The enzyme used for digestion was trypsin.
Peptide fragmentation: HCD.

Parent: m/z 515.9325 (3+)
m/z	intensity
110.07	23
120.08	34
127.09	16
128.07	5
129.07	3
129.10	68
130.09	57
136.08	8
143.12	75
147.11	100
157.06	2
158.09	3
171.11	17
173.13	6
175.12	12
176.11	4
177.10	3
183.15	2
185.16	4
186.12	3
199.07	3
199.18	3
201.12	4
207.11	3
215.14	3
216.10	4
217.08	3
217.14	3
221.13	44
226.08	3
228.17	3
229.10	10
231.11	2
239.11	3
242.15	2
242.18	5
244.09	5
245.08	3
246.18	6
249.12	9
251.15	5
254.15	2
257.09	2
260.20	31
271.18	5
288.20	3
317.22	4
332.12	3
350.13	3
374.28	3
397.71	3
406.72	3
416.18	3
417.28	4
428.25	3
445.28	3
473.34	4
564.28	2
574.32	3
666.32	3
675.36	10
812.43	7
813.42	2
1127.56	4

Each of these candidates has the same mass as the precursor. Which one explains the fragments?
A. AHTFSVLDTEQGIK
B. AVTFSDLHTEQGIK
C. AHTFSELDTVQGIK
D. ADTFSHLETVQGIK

B. Count the b and y ions that match: 6 for A, 11 for B, 4 for C and 4 for D.

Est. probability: 90%
Peak identities: 110.07 (immonium H) | 120.08 (immonium F) | 129.10 (y1-H2O) | 130.09 (y1-NH3) | 143.12 (a2) | 147.11 (y1) | 171.11 (b2) | 173.13 (internal VT-CO) | 201.12 (internal VT) | 221.13 (internal TF-CO) | 231.11 (internal TF-H2O) | 239.11 (internal HT) | 242.18 (y2-H2O) | 249.12 (internal TF) | 251.15 (internal LH) | 254.15 (b3-H2O) | 260.20 (y2) | 317.22 (y3) | 332.12 (internal FSD-H2O) | 350.13 (internal FSD) | 397.71 (y7-H2O 2+) | 406.72 (y7 2+) | 416.18 (internal TEQG) | 428.25 (y4-NH3) | 445.28 (y4) | 564.28 (y10 2+) | 574.32 (y5) | 675.36 (y6) | 812.43 (y7) | 1127.56 (y10)